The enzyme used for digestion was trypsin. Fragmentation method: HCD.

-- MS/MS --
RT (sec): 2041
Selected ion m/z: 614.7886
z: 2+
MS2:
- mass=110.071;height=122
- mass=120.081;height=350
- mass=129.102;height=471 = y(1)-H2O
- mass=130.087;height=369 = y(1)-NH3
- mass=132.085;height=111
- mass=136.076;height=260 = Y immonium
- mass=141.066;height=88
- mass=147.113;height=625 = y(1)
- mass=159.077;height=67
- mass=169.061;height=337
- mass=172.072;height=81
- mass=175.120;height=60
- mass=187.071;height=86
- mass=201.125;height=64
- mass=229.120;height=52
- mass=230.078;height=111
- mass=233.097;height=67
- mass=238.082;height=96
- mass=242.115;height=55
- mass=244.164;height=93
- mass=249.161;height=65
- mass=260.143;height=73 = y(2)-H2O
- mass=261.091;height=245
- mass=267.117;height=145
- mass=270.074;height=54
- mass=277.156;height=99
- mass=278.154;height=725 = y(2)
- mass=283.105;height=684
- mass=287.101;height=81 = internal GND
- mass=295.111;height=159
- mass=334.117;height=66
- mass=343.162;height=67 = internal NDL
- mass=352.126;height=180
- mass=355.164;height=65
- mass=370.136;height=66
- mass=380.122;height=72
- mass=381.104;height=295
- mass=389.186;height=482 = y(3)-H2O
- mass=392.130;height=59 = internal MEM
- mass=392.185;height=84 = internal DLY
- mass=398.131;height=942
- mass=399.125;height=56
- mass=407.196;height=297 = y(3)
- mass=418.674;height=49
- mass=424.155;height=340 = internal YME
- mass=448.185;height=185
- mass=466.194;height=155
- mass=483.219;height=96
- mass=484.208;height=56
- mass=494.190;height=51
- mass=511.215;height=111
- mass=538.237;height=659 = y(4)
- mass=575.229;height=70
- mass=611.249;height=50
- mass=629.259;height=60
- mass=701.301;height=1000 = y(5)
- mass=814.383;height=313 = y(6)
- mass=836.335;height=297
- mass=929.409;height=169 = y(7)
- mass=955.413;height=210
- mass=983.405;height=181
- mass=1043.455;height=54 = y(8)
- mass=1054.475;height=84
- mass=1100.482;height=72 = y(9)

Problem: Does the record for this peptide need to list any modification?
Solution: Modifications to report: none.

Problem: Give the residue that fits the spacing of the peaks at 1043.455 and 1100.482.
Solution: Gap 57.027: glycine (G), residue mass 57.021.

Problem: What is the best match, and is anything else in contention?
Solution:
1. KGNDLYMEMK | 99%